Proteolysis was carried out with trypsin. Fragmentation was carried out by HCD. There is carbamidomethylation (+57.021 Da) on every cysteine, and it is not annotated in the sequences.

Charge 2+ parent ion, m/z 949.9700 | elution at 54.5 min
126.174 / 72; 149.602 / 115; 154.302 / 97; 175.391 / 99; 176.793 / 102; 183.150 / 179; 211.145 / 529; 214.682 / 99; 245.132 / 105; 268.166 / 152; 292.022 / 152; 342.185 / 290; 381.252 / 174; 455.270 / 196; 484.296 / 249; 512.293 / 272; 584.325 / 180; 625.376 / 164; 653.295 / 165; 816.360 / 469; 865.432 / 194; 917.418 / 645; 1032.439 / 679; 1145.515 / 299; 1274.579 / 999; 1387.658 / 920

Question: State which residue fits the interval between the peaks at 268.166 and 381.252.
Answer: The difference is 113.086, which corresponds to leucine or isoleucine (L/I), residue mass 113.084.

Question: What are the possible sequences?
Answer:
1) GLPLMIQ(+0.98)IDTYSYNNR - 99%

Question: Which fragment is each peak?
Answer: 183.15 [LP-CO internal]; 211.15 [LP internal]; 245.13 [LM internal]; 268.17 [b3]; 342.19 [PLM internal]; 381.25 [b4]; 455.27 [LPLM internal]; 484.30 [a5]; 512.29 [b5]; 625.38 [b6]; 653.30 [y5]; 816.36 [y6]; 917.42 [y7]; 1032.44 [y8]; 1145.52 [y9]; 1274.58 [y10]; 1387.66 [y11]